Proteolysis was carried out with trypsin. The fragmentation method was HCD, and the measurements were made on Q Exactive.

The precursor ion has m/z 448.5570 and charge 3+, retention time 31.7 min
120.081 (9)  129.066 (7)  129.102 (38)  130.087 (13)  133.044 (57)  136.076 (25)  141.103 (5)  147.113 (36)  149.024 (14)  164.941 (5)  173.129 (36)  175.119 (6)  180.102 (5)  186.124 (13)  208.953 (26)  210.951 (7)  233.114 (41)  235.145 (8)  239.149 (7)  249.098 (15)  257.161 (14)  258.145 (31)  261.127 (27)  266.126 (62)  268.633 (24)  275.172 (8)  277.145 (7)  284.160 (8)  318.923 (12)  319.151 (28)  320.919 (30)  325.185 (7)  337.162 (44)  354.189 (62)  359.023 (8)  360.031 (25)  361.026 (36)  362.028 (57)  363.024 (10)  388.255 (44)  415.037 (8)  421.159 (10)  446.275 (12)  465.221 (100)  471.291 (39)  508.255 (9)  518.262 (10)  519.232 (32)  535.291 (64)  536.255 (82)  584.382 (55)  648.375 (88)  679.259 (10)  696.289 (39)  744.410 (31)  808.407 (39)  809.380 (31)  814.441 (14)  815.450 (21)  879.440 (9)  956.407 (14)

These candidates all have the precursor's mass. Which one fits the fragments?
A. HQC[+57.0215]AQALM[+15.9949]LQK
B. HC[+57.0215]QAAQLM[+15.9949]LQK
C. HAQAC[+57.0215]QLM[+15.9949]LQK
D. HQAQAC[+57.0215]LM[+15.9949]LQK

The answer is D.

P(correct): 99%
Identified fragments: 147.113 (y1+) | 275.172 (y2+) | 388.255 (y3+) | 535.291 (y4+) | 648.375 (y5+) | 808.407 (y6+) | 879.440 (y7+) | 266.126 (b2+) | 337.162 (b3+) | 465.221 (b4+) | 233.114 (b4++) | 536.255 (b5+) | 268.633 (b5++) | 696.289 (b6+) | 809.380 (b7+) | 956.407 (b8+) | 129.102 (y1-H2O+) | 130.087 (y1-NH3+) | 257.161 (y2-H2O+) | 258.145 (y2-NH3+) | 471.291 (y4-CH4SO+) | 518.262 (y4-NH3+) | 584.382 (y5-CH4SO+) | 744.410 (y6-CH4SO+) | 815.450 (y7-CH4SO+) | 249.098 (b2-NH3+) | 319.151 (b3-H2O+) | 519.232 (b5-NH3+) | 679.259 (b6-NH3+) | 261.127 (internal-LM[+15.9949]) | 421.159 (internal-C[+57.0215]LM[+15.9949]) | 133.044 (imm C(cam))